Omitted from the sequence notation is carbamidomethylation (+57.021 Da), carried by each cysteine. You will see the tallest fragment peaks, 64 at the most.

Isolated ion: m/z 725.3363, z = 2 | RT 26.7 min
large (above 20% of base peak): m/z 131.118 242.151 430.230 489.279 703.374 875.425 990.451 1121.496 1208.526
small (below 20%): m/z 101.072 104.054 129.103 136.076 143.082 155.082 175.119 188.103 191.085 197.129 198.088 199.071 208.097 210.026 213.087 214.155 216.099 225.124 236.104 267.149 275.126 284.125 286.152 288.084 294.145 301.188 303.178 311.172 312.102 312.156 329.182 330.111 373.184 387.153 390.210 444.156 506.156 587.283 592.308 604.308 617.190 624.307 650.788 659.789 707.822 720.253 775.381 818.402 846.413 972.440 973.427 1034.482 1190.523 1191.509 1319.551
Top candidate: IQSMDGDVDVSQR, probability 0.99
Mods: none
Elemental formula: C57H96N18O24S
Precursor mass error: +1.0 ppm
Share of listed intensity explained: 76%
Cleavages seen: 11 of 12
Assignments: 101.072 -> immonium Q, 104.054 -> immonium M, 175.119 -> y1+, 188.103 -> int(QS-CO), 198.088 -> int(QS-H2O), 214.155 -> a2+, 216.099 -> int(QS), 225.124 -> b2-NH3+, 242.151 -> b2+, 286.152 -> y2-NH3+, 288.084 -> int(DGD), 301.188 -> a3+, 303.178 -> y2+, 311.172 -> b3-H2O+, 312.156 -> b3-NH3+, 329.182 -> b3+, 373.184 -> y3-NH3+, 387.153 -> int(DGDV), 390.210 -> y3+, 489.279 -> y4+, 587.283 -> y5-NH3+, 604.308 -> y5+, 659.789 -> y12-H2O++, 703.374 -> y6+, 818.402 -> y7+, 875.425 -> y8+, 972.440 -> y9-H2O+, 973.427 -> y9-NH3+, 990.451 -> y9+, 1121.496 -> y10+, 1190.523 -> y11-H2O+, 1208.526 -> y11+, 1319.551 -> y12-NH3+

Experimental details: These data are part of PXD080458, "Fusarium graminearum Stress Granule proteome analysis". The sample was obtained from Fusarium graminearum. The sample: extract: stress granule-enriched fraction. The peptides come from proteins digested with trypsin. Mass spectrometer: Q Exactive.